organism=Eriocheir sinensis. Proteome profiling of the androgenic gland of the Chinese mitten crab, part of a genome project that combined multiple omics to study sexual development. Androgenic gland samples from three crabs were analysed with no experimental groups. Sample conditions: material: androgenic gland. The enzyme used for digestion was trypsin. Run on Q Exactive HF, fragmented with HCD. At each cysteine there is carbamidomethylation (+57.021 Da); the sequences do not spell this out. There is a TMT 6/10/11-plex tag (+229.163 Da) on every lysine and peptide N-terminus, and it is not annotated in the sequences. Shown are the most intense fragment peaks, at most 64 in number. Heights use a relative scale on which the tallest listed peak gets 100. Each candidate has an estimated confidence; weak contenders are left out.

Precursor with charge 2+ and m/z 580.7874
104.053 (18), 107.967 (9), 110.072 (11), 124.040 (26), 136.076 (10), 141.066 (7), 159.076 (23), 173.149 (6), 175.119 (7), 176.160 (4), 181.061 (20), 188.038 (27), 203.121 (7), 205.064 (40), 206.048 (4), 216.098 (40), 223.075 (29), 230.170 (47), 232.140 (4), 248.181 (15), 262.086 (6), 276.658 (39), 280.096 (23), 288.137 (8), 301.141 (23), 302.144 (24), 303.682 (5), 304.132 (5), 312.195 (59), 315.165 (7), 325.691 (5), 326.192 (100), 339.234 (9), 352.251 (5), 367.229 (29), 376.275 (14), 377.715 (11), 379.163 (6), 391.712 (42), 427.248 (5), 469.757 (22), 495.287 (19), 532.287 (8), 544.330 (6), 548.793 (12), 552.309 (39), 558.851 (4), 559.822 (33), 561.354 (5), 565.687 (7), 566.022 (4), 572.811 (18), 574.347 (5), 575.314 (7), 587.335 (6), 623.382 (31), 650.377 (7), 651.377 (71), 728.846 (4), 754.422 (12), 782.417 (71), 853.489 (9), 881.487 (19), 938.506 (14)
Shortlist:
  HQGVMVGM(ox)G - 90%
Precursor error: -6.8 ppm
Share of listed intensity explained: 63%
Backbone bonds with an ion: 7 of 8
Neutral mass: 1159.560 Da
Peptide ends: one end was not made by the enzyme
Residues whose order the peaks leave open: M8-G9
Identified fragments: 223.075 y(2), 280.096 y(3), 379.163 y(4), 367.229 b(1), 495.287 b(2), 552.309 b(3), 651.377 b(4), 326.192 b(4) 2+, 782.417 b(5), 391.712 b(5) 2+, 881.487 b(6), 938.506 b(7), 469.757 b(7) 2+, 159.076 y(2)-CH4SO, 205.064 y(2)-H2O, 216.098 y(3)-CH4SO, 262.086 y(3)-H2O, 315.165 y(4)-CH4SO, 339.234 a(1), 623.382 a(4), 754.422 a(5), 853.489 a(6), 548.793 precursor-CH4SO 2+, 288.137 int. GVM, 304.132 int. VGM(ox), 104.053 imm M, 110.072 imm H, 230.170 tag ion